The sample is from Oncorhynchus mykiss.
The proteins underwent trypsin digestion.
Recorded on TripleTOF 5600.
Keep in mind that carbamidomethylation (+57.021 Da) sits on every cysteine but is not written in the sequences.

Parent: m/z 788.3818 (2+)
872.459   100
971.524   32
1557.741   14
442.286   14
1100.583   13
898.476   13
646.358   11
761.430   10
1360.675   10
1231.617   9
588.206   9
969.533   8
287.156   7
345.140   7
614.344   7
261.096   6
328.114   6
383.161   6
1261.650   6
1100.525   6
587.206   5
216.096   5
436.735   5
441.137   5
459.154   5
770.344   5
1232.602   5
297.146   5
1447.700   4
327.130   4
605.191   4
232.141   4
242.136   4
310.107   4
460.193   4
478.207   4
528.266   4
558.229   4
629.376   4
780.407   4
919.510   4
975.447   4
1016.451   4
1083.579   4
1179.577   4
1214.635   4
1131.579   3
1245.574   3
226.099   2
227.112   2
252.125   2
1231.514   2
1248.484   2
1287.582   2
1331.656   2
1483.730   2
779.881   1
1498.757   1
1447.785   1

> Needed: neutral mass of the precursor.
A neutral mass of 1574.749 Da follows from (m/z − 1.00728) × 2.

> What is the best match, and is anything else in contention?
QSEMEVPEAFGPVR, probability 99%

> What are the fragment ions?
872.459: y8; 971.524: y9; 1100.583: y10; 646.358: y6; 1360.675: y12; 1231.617: y11; 588.206: b5-NH3; 345.140: b3; 328.114: b3-NH3; 587.206: b5-H2O; 216.096: b2; 436.735: y8 2+; 459.154: b4-NH3; 1447.700: y13; 327.130: b3-H2O

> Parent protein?
EMAP like 2 (A0A8C7UDZ8), residues 501 to 514 (other genes whose proteins hold it: 12).

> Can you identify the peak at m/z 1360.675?
m/z 1360.675 is y12: the last 12 residues (EMEVPEAFGPVR), charge 1+.

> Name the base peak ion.
The peak at m/z 872.459 is assigned to y8, which represents the last 8 residues (PEAFGPVR), charge 1+.